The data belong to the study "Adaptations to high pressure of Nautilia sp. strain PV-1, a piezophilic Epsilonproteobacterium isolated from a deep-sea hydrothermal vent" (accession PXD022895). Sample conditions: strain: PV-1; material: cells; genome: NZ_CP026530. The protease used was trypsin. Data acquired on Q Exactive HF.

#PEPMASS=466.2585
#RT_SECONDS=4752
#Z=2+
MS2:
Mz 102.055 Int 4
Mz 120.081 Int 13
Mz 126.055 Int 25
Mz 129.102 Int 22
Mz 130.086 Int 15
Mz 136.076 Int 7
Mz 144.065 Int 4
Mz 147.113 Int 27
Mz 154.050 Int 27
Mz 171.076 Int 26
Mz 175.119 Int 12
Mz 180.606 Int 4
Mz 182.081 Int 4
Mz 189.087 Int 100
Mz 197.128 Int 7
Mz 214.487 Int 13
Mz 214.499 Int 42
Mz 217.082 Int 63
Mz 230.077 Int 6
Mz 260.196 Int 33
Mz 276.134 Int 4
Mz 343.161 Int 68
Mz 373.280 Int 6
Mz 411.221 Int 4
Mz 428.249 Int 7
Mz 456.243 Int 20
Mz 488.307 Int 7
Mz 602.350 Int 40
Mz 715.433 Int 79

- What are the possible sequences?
  SELNDIIK (very strong)

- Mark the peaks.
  {"y1": 147.11, "y2": 260.20, "y3": 373.28, "y4": 488.31, "y5": 602.35, "y6": 715.43, "b2": 217.08, "y1-18": 129.10, "y1-17": 130.09, "a2": 189.09, "internal-ND": 230.08, "internal-LND": 343.16, "internal-LNDI": 456.24, "imm(E)": 102.06}

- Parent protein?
  Ribosome maturation factor RimP (rimP, B9L6E1, Nautilia profundicola), residues 4 to 11.

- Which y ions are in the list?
  y1, y2, y3, y4, y5 and y6.

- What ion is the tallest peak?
  It is a2 at m/z 189.087: the first 2 residues (SE), charge 1+, minus CO.

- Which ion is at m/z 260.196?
  mz=260.196; ion=y2; description=the last 2 residues (IK), charge 1+